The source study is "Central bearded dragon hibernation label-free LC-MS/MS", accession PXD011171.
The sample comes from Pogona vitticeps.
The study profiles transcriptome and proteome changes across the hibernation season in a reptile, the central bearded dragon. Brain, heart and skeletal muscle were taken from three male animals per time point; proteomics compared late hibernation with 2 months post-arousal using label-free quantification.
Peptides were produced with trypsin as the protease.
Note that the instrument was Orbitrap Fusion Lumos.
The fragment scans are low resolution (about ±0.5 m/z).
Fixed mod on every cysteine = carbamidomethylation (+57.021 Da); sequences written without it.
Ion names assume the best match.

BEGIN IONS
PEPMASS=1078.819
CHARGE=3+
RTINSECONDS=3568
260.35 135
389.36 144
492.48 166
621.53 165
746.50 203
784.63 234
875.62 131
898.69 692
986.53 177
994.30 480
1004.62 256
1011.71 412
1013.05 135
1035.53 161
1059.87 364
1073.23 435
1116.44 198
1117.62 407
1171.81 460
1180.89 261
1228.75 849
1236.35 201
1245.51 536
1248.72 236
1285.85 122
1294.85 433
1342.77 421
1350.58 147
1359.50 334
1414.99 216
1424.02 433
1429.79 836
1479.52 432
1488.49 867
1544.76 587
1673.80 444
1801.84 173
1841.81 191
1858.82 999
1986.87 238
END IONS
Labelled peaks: y4 at 492.48 | y5 +E at 621.53 | y6 +Y at 784.63 | y7 +N at 898.69 | y8 +I at 1011.71 | y9 +C at 1171.81 | y10 +G at 1228.75 | y11 +N at 1342.77 | y12 +S at 1429.79 | y13 +D at 1544.76 | y14 +E at 1673.80 | y15 +Q at 1801.84 | y16 +G at 1858.82 | y17 +K at 1986.87 | y17++ at 994.30 | y18++ +M at 1059.87 | y19++ +L at 1116.44 | y20++ +E at 1180.89 | y21++ +E at 1245.51 | y22++ +V at 1294.85 | y23++ +E at 1359.50 | y24++ +E at 1424.02 | y25++ +E at 1488.49 | y26+++ +K at 1035.53 | b2 +MK at 260.35 | b3 +E at 389.36 | b6 +EEV at 746.50 | b7 +E at 875.62 | b8 +E at 1004.62 | b9 +L at 1117.62 | b10 +M at 1248.72 | y16-NH3 at 1841.81 | y21-H2O++ at 1236.35 | y22-H2O++ at 1285.85 | y24-H2O++ at 1414.99 | y25-H2O++ at 1479.52 | b8-H2O at 986.53 | y23-H2O++ or y23-NH3++ at 1350.58 | precursor-H2O+++ at 1073.23
Sequence: MKEEEVEELMKGQEDSNGCINYEAFVR (99%)
Calculated mass: 3233.4315 Da
Intensity explained: 99%
Backbone bonds with an ion: 23 of 26
Organism: Pogona vitticeps